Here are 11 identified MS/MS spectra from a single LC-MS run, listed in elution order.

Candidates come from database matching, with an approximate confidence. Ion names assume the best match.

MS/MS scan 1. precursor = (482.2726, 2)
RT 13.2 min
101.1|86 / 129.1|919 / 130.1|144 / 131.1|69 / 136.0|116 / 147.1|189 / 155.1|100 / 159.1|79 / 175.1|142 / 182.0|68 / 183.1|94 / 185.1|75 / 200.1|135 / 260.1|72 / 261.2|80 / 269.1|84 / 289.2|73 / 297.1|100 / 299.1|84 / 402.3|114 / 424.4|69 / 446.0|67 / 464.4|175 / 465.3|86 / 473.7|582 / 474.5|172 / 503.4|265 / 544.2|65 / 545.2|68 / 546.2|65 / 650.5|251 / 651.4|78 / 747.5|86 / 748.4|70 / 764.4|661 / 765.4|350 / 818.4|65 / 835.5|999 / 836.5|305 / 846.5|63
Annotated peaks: 175.1 (y1 +R), 289.2 (y2 +N), 402.3 (y3 +L), 503.4 (y4 +T), 650.5 (y5 +F), 764.4 (y6 +N), 835.5 (y7 +A), 200.1 (b2 +KA), 747.5 (y6-NH3), 818.4 (y7-NH3), 183.1 (b2-NH3), 297.1 (b3-NH3), 544.2 (b5-H2O), 545.2 (b5-NH3), 101.1 (a1), 651.4 (y5+i), 765.4 (y6+i), 836.5 (y7+i)
Candidate: KANFTLNR
Estimated confidence: almost certain, 99%
Modifications: none; Monoisotopic mass: 962.5298 Da; Backbone bonds with an ion: 7 of 7; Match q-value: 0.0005; Protein match: Penicillin-binding protein 1A (Ccel_2876, B8I870); Order taken from the database: none

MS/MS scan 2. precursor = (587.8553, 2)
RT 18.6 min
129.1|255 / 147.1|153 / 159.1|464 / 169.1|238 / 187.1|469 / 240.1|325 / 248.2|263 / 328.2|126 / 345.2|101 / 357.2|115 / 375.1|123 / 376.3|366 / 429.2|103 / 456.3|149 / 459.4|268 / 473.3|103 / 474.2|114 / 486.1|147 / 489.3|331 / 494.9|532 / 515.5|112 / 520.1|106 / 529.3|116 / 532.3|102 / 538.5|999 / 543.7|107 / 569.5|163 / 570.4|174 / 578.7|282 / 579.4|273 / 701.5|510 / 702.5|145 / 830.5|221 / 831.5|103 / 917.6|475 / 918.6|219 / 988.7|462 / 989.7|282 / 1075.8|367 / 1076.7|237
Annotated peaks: 147.1 (y1 +K), 248.2 (y2 +T), 376.3 (y3 +K), 489.3 (y4 +I), 701.5 (y6 +IV), 830.5 (y7 +E), 917.6 (y8 +S), 459.4 (y8^2), 988.7 (y9 +A), 494.9 (y9^2), 1075.8 (y10 +S), 538.5 (y10^2), 187.1 (b2 +VS), 345.2 (b4 +AS), 474.2 (b5 +E), 129.1 (y1-H2O), 570.4 (y5-H2O), 529.3 (y10-H2O^2), 169.1 (b2-H2O), 240.1 (b3-H2O), 456.3 (b5-H2O), 159.1 (a2), 578.7 (parent-H2O^2), 702.5 (y6+i), 831.5 (y7+i), 918.6 (y8+i), 989.7 (y9+i), 1076.7 (y10+i)
Candidate: VSASEIVIKTK
Estimated confidence: almost certain, 99%
Modifications: none; Monoisotopic mass: 1173.6969 Da; Backbone bonds with an ion: 9 of 10; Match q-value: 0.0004; Protein match: DNA-directed RNA polymerase subunit beta (rpoB, B8I5N2); Order taken from the database: I6-V7

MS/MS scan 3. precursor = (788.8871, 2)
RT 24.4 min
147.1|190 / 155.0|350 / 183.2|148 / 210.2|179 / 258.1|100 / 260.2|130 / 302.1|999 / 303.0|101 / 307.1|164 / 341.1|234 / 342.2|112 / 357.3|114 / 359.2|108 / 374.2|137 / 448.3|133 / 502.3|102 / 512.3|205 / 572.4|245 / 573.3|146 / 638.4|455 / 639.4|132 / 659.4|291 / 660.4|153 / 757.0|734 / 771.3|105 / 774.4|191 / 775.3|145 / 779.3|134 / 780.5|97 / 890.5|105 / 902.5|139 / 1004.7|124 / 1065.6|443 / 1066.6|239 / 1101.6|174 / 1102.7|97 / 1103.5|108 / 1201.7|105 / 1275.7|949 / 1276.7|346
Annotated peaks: 147.1 (y1 +K), 260.2 (y2 +L), 374.2 (y3 +N), 572.4 (y5 +PT), 659.4 (y6 +S), 774.4 (y7 +D), 902.5 (y8 +Q), 1065.6 (y9 +Y), 1275.7 (y11 +PI), 638.4 (y11^2), 155.0 (b2 +PG), 302.1 (b3 +M[Oxidation]), 512.3 (b5 +PI), 357.3 (y3-NH3), 890.5 (a8), 660.4 (y6+i), 1066.6 (y9+i), 1276.7 (y11+i)
Candidate: PGM[Oxidation]PIYQDSPTNLK
Estimated confidence: almost certain, 99%
Modifications: oxidation on M3; Monoisotopic mass: 1575.7603 Da; Backbone bonds with an ion: 10 of 13; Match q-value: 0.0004; Protein match: DUF6385 domain-containing protein (Ccel_3404, B8I1Q7); Order taken from the database: P1-G2, P4-I5, P10-T11

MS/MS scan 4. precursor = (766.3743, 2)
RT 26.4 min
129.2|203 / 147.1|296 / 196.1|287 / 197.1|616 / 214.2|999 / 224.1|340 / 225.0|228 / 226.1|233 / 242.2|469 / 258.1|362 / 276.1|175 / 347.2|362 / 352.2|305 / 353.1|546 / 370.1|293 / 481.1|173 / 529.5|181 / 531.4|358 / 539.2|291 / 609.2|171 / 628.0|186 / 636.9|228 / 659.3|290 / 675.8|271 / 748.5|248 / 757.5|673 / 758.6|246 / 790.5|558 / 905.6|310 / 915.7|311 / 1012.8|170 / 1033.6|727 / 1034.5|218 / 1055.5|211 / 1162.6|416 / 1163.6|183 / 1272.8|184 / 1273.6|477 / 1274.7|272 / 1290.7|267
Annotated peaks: 147.1 (y1 +K), 276.1 (y2 +E), 347.2 (y3 +A), 531.4 (y5 +AL), 659.3 (y6 +Q), 790.5 (y7 +M), 905.6 (y8 +D), 1033.6 (y10 +GA), 1162.6 (y11 +E), 1290.7 (y12 +Q), 242.2 (b2 +QI), 370.1 (b3 +Q), 129.2 (y1-H2O), 1273.6 (y12-NH3), 636.9 (y12-H2O^2), 352.2 (b3-H2O), 539.2 (b5-NH3), 609.2 (b6-H2O), 1055.5 (b10-NH3), 214.2 (a2), 757.5 (parent-H2O^2), 1034.5 (y10+i), 1163.6 (y11+i), 1274.7 (y12-NH3+i)
Candidate: QIQEGADMQALAEK
Estimated confidence: almost certain, 99%
Modifications: none; Monoisotopic mass: 1530.7348 Da; Backbone bonds with an ion: 10 of 13; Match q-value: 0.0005; Protein match: peptidylprolyl isomerase (Ccel_3089, B8I055); Order taken from the database: Q1-I2, G5-A6, A10-L11

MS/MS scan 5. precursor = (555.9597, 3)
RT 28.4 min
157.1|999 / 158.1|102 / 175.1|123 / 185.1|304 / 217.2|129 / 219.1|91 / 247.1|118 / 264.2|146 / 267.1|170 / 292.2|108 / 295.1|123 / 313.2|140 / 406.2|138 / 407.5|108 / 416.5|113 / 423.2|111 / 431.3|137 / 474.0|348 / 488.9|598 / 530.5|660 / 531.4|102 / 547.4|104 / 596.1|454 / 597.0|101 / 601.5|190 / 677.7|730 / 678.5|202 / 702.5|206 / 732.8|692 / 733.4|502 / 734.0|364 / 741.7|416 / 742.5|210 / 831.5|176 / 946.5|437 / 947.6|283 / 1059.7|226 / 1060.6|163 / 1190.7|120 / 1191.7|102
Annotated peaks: 175.1 (y1 +R), 431.3 (y3 +QK), 601.5 (y5 +AV), 702.5 (y6 +T), 831.5 (y7 +E), 416.5 (y7^2), 946.5 (y8 +D), 474.0 (y8^2), 1059.7 (y9 +I), 1190.7 (y10 +M), 596.1 (y10^2), 677.7 (y11^2 +Y), 741.7 (y12^2 +Q), 185.1 (b2 +AI), 313.2 (b3 +Q), 295.1 (b3-H2O), 157.1 (y1-H2O or a2), 530.5 (y4 or y9^2), 947.6 (y8+i), 1060.6 (y9+i), 1191.7 (y10+i)
Candidate: AIQYMIDETAVQKR
Estimated confidence: almost certain, 99%
Modifications: none; Monoisotopic mass: 1664.8556 Da; Backbone bonds with an ion: 10 of 13; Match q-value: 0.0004; Protein match: Extracellular solute-binding protein family 1 (Ccel_1133, B8HZZ0); Order taken from the database: A1-I2, A10-V11, Q12-K13

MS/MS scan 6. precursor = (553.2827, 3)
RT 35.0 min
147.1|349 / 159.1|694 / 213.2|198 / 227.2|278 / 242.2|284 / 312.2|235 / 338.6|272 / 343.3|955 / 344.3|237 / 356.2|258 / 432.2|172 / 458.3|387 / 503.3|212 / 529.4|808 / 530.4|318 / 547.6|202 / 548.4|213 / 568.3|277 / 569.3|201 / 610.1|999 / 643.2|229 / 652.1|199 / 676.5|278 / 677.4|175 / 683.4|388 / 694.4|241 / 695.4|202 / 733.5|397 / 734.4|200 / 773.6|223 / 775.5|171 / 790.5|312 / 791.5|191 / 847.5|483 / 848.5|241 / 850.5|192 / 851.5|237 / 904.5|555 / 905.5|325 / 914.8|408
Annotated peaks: 147.1 (y1 +K), 343.3 (y3 +PV), 458.3 (y4 +D), 529.4 (y5 +A), 676.5 (y6 +F), 733.5 (y7 +G), 790.5 (y8 +G), 847.5 (y9 +G), 904.5 (y10 +G), 652.1 (y13^2 +PDW), 242.2 (b2 +LK), 356.2 (b3 +N), 227.2 (b4^2 +P), 568.3 (b5 +D), 547.6 (parent-H2O^3), 159.1 (immonium W), 530.4 (y5+i), 734.4 (y7+i), 791.5 (y8+i), 848.5 (y9+i), 905.5 (y10+i)
Candidate: LKNPDWGGGGFADPVK
Estimated confidence: almost certain, 99%
Modifications: none; Monoisotopic mass: 1656.8260 Da; Backbone bonds with an ion: 13 of 15; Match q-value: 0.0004; Protein match: ErfK/YbiS/YcfS/YnhG family protein (Ccel_2590, B8I6S6); Order taken from the database: L1-K2, P14-V15

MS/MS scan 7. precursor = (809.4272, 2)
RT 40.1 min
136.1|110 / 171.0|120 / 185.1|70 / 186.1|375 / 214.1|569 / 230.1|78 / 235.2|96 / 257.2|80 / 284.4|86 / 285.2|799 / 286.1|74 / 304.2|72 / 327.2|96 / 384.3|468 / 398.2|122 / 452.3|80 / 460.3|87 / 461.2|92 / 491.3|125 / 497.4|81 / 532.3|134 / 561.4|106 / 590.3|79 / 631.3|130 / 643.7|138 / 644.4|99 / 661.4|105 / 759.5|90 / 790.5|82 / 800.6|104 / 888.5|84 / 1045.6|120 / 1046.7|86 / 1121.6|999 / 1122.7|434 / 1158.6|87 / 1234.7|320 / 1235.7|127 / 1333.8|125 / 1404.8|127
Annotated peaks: 491.3 (y4), 590.3 (y5 +V), 661.4 (y6 +A), 790.5 (y7 +E), 1121.6 (y10 +PSF), 561.4 (y10^2), 1234.7 (y11 +L), 1333.8 (y12 +V), 1404.8 (y13 +A), 214.1 (b2 +NV), 285.2 (b3 +A), 384.3 (b4 +V), 497.4 (b5 +L), 644.4 (y6-NH3), 460.3 (y8-H2O^2), 186.1 (a2), 257.2 (a3), 1122.7 (y10+i), 1235.7 (y11+i)
Candidate: NVAVLPSFEAVQESK
Estimated confidence: almost certain, 99%
Modifications: none; Monoisotopic mass: 1616.8410 Da; Backbone bonds with an ion: 8 of 14; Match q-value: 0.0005; Protein match: Radical SAM domain protein (Ccel_0603, B8I760); Order taken from the database: N1-V2, P6-F8, Q12-K15

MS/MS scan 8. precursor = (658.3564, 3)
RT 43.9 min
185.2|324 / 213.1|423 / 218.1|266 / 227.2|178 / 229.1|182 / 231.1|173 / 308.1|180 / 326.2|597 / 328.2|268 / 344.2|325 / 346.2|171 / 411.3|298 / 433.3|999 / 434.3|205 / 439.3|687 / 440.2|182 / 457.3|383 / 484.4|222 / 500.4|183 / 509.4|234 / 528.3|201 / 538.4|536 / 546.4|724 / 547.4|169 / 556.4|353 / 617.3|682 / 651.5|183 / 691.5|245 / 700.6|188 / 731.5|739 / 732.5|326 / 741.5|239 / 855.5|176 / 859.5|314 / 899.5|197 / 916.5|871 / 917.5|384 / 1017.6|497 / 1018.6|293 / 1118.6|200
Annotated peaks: 218.1 (y2 +AK), 346.2 (y3 +Q), 433.3 (y4 +S), 546.4 (y5 +I), 617.3 (y6 +A), 731.5 (y7 +N), 859.5 (y8 +Q), 916.5 (y9 +G), 1017.6 (y10 +T), 509.4 (y10^2), 1118.6 (y11 +T), 231.1 (b2 +ET), 344.2 (b3 +L), 457.3 (b4 +L), 556.4 (b5 +V), 855.5 (b8 +LDA), 328.2 (y3-H2O), 528.3 (y5-H2O), 899.5 (y9-NH3), 500.4 (y10-H2O^2), 700.6 (y14-H2O^2), 213.1 (b2-H2O), 326.2 (b3-H2O), 439.3 (b4-H2O), 538.4 (b5-H2O), 651.5 (b6-H2O), 434.3 (y4+i), 440.2 (b4-H2O+i), 547.4 (y5+i), 732.5 (y7+i), 917.5 (y9+i), 1018.6 (y10+i)
Candidate: ETLLVLDATTGQNAISQAK
Estimated confidence: almost certain, 99%
Modifications: none; Monoisotopic mass: 1972.0477 Da; Backbone bonds with an ion: 14 of 18; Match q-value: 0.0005; Protein match: Signal recognition particle receptor FtsY (ftsY, B8I7R9); Order taken from the database: E1-T2, L6-A8, A18-K19

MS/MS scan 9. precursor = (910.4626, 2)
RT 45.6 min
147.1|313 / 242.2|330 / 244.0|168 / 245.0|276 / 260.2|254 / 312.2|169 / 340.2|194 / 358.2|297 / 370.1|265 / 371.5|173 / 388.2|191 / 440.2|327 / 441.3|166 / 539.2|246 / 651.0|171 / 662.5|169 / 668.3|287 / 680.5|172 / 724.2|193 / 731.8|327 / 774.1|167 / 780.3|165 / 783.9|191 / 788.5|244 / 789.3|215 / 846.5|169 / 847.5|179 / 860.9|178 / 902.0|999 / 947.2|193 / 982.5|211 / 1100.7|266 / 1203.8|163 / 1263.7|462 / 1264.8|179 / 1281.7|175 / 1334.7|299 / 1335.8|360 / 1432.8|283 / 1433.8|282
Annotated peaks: 147.1 (y1 +K), 260.2 (y2 +L), 388.2 (y3 +Q), 1100.7 (y9), 1263.7 (y10 +Y), 1334.7 (y11 +A), 668.3 (y11^2), 731.8 (y12^2 +Q), 788.5 (y13^2 +I), 245.0 (b2 +ED), 358.2 (b3 +I), 1203.8 (b10), 1432.8 (b12 +ND), 242.2 (y2-H2O), 340.2 (b3-H2O), 539.2 (b5-H2O), 1264.8 (y10+i), 1433.8 (b12+i)
Candidate: EDIQAYVDRINDQLK
Estimated confidence: almost certain, 99%
Modifications: none; Monoisotopic mass: 1818.9112 Da; Backbone bonds with an ion: 9 of 14; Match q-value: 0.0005; Protein match: Extracellular solute-binding protein family 1 (Ccel_0150, B8I4I4); Order taken from the database: E1-D2, V7-I10, N11-D12

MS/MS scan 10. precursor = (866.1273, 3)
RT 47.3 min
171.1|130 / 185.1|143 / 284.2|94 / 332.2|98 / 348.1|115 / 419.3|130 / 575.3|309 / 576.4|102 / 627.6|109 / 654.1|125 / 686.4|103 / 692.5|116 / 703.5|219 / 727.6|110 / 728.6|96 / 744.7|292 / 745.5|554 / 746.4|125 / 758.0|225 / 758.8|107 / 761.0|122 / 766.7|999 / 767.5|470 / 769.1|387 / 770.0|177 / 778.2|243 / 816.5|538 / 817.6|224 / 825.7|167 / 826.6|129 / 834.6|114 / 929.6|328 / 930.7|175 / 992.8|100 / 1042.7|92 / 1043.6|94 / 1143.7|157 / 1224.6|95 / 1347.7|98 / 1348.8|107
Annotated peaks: 348.1 (y4), 419.3 (y5 +A), 575.3 (y7 +GV), 703.5 (y8 +Q), 816.5 (y9 +I), 929.6 (y10 +I), 1042.7 (y11 +L), 1143.7 (y12 +T), 992.8 (y19^2), 627.6 (b10^2), 778.2 (b13^2 +AET), 834.6 (b14^2 +L), 686.4 (y8-NH3), 769.1 (b13-H2O^2), 825.7 (b14-H2O^2), 727.6 (b12^2 or y15-H2O^2), 576.4 (y7+i), 817.6 (y9+i), 930.7 (y10+i)
Candidate: EQNQIIRNEQAETLIIQGVAGSGK
Estimated confidence: highly likely, 90%
Modifications: none; Monoisotopic mass: 2595.3616 Da; Backbone bonds with an ion: 10 of 23; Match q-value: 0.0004; Protein match: UvrD-like helicase ATP-binding domain-containing protein (Ccel_1050, B8I9F0); Order taken from the database: E1-I5, I6-Q10, A11-E12, G18-V19, G21-K24

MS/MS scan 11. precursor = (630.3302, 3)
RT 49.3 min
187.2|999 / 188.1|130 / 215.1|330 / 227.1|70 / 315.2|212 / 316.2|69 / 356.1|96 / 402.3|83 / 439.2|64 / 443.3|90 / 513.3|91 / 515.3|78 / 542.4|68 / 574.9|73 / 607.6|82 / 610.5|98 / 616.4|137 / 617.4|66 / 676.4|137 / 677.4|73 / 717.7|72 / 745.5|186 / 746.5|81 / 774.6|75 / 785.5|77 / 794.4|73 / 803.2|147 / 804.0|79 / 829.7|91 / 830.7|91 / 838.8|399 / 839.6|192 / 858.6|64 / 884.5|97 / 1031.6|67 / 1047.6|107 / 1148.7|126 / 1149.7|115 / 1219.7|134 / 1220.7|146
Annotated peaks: 402.3 (y3 +LNR), 515.3 (y4 +L), 616.4 (y5 +T), 745.5 (y6 +E), 858.6 (y7 +I), 607.6 (y10^2 +PEE), 513.3 (b5), 676.4 (b6 +Y), 1031.6 (b9 +PEE), 884.5 (b8-H2O), 617.4 (y5+i), 677.4 (b6+i), 746.5 (y6+i)
Candidate: NGKNVYPEEIETLLNR
Estimated confidence: highly likely, 90%
Modifications: none; Monoisotopic mass: 1887.9690 Da; Backbone bonds with an ion: 7 of 15; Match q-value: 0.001; Protein match: AMP-dependent synthetase and ligase (Ccel_2472, B8I635); Order taken from the database: N1-V5, P7-E9, L14-R16

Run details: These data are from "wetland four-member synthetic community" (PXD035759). Sample conditions: organism: Ruminiclostridium cellulolyticum + Desulfovibrio vulgaris + Methanospirillum hungatei + Methanosaeta concilii; strain: H10 + Hildenborough + JF-1 + GP6; material: cells (quad-culture cell pellet); medium: modified VM medium with 10 g/L cellulose. Protein cleavage by trypsin. MS2 spectra: HCD, acquired on LTQ Orbitrap Elite. Fragment m/z values are accurate only to about 0.5.